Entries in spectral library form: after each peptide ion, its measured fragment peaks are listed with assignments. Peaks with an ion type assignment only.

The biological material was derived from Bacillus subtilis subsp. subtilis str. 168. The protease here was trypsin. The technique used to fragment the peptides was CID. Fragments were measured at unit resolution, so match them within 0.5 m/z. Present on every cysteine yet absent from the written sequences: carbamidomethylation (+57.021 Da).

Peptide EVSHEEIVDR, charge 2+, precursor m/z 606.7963
175.15: I = 10 = y1
389.23: I = 29 = y3
449.43: I = 64 = y7^2
492.93: I = 168 = y8^2
502.36: I = 33 = y4
582.33: I = 13 = b5
598.02: I = 999 = parent-H2O^2
631.44: I = 47 = y5
632.40: I = 12 = y5 M+1
760.47: I = 85 = y6
761.50: I = 27 = y6 M+1
824.46: I = 12 = b7
984.58: I = 33 = y8
985.55: I = 16 = y8 M+1
1020.54: I = 20 = b9-H2O
1021.56: I = 13 = b9-H2O M+1
1038.53: I = 19 = b9
Match probability: 99%